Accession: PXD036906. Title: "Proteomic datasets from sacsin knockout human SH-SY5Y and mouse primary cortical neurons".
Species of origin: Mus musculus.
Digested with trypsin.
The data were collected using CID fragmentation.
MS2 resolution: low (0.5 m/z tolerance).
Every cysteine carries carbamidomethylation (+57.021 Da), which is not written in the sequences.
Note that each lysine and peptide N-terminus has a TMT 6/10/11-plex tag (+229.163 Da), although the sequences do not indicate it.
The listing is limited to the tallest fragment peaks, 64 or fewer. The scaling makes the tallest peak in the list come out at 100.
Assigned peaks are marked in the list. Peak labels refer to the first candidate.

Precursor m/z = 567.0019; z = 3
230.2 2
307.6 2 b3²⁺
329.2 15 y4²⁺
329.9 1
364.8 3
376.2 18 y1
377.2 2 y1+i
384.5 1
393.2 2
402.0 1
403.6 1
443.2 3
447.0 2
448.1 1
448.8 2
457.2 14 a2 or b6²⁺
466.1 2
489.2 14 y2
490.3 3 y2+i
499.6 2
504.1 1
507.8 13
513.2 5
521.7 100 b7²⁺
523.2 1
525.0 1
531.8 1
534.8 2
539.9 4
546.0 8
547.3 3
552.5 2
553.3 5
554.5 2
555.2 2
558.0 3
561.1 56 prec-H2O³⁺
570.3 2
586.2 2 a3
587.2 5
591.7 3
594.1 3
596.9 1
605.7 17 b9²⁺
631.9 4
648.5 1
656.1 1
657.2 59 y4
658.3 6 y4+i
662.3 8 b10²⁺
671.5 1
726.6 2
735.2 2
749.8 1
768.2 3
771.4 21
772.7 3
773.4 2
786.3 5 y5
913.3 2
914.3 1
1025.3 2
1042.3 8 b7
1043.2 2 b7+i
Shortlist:
* RVENGQEPAIK: 99%
Precursor mass error: +0.5 ppm
Organism: Mus musculus
Precursor neutral mass: 1697.984 Da